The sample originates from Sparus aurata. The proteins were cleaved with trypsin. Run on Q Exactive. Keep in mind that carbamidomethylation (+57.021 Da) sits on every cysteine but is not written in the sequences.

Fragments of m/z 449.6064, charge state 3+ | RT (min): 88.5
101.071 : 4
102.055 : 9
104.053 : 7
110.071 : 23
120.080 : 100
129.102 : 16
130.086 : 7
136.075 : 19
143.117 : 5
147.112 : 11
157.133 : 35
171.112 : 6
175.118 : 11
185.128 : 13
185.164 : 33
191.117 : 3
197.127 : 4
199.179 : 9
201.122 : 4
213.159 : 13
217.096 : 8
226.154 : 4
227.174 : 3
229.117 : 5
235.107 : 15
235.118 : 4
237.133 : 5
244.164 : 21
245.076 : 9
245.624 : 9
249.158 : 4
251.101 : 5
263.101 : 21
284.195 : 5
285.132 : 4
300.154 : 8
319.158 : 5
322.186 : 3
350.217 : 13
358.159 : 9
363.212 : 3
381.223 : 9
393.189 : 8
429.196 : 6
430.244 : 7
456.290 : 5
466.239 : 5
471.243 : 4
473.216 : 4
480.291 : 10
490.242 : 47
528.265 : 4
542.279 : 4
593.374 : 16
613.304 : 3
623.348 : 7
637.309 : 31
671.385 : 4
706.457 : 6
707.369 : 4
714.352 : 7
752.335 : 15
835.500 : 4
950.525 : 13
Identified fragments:
immonium E: 102.055
immonium H: 110.071
y1-H2O: 129.102
y1-NH3: 130.086
y1: 147.112
a2: 185.164
y3(2+): 191.117
b2: 213.159
y2-H2O: 226.154
y2: 244.164
b3: 284.195
AID internal: 300.154
IVH internal: 350.217
IDE internal: 358.159
y3-H2O: 363.212
y3: 381.223
AIDE internal: 429.196
IDEI internal: 471.243
y4: 480.291
y5: 593.374
y6: 706.457
y7: 835.500
y8: 950.525
Ranking:
* IVAIDEIIVHPK, probability 99%
Modified residues: none | Formula: C63H107N15O17 | Theoretical neutral mass: 1345.7969 Da | Backbone bonds with an ion: 10 of 11 | Source protein: Prothrombin (f2, A0A671UFW5) | Protein's organism: Sparus aurata | Precursor neutral mass: 1345.797 Da | Order taken from the database: I1-V2
Looks chimeric with: FDFPSMR (2+, m/z 450.21): y1 175.118, b2 263.101, y3 393.189, y4 490.242, y5 637.309, y6 752.335